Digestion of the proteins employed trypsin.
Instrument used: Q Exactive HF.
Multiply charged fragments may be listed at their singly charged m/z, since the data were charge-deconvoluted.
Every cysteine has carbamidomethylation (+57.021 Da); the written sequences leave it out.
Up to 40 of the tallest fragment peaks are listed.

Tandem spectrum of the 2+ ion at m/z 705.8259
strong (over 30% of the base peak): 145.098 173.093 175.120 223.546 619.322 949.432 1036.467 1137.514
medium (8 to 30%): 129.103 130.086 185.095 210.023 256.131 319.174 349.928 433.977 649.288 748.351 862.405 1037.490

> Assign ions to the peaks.
145.098 a2
173.093 b2
175.120 y1
256.131 b3-18
319.174 y3
619.322 y6
748.351 y7
862.405 y8
949.432 y9
1036.467 y10
1137.514 y11

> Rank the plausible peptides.
TATTSSNESNVGSR, probability 0.99

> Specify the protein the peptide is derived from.
DNA-dependent ATPase MGS1 (MGS1, P40151, Saccharomyces cerevisiae), residues 193 to 206.

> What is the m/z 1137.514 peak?
m/z 1137.514 corresponds to y11, i.e. the last 11 residues (TSSNESNVGSR), charge 1+.

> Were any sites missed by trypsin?
No.